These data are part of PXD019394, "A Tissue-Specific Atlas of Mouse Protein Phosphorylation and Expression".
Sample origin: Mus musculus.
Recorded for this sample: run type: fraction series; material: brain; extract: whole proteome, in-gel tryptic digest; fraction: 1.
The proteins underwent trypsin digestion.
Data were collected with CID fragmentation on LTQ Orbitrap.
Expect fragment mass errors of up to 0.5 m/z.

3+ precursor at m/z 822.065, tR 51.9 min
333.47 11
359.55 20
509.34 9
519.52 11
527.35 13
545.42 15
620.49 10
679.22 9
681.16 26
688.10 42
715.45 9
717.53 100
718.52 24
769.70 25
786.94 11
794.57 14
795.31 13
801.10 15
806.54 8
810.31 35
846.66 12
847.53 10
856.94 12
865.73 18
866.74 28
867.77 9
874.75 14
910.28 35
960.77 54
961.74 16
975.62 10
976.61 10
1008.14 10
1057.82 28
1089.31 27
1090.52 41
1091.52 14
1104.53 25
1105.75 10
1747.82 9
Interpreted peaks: [(333.47, "y3+"), (519.52, "y5+"), (620.49, "y6+"), (717.53, "y7+"), (359.55, "y7++"), (846.66, "y8+"), (975.62, "y9+"), (1090.52, "y10+"), (681.16, "y13++"), (794.57, "y16++"), (866.74, "y18++"), (910.28, "y19++"), (960.77, "y20++"), (1089.31, "y23++"), (545.42, "b6+"), (1104.53, "b13+"), (688.10, "b16++"), (810.31, "b18++"), (1747.82, "b19+"), (874.75, "b19++"), (527.35, "b6-H2O+"), (715.45, "b8-H2O+"), (679.22, "b16-H2O++"), (801.10, "b18-H2O++"), (865.73, "b19-H2O++"), (1057.82, "b23-H2O++"), (1008.14, "b22-H2O++ or y21-H2O++"), (718.52, "y7+ M+1"), (1091.52, "y10+ M+1")]
Rank 1: STVSGLTSGSGGLGNVDEEPTSVTGR [0.99]
Modified residues: none
Molecular formula: C99H166N30O43
Cleavages seen: 13 of 25
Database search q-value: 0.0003
Species: Mus musculus